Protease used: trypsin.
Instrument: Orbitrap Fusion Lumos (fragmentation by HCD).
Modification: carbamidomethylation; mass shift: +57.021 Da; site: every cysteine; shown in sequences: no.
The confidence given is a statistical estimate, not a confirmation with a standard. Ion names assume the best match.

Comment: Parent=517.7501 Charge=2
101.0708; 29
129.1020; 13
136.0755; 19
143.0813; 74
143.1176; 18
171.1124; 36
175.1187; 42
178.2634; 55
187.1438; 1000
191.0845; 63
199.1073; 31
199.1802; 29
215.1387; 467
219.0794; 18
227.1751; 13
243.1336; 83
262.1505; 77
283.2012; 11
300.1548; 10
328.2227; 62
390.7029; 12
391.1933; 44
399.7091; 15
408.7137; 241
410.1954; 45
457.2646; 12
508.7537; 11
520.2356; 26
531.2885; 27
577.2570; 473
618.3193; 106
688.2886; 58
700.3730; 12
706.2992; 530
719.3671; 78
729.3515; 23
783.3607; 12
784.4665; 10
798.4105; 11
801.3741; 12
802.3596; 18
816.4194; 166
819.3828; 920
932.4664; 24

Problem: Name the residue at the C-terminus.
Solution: The residue is arginine (R).

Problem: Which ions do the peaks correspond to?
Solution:
y1 175.1187
y5 531.2885
y6 618.3193
y7 719.3671
y8 816.4194
y8²⁺ 408.7137
b2 219.0794
y8-H2O 798.4105
y8-H2O²⁺ 399.7091
a2 191.0845

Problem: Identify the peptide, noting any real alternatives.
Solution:
* SMPTSGALDR: very strong
Likely co-fragmented peptide: TLLEGEESR/2 at m/z 517.26, with b2 215.1387, y2 262.1505, b3 328.2227, y3 391.1933, b4 457.2646, y4 520.2356, y5 577.2570, y6 706.2992, y7 819.3828, y8 932.4664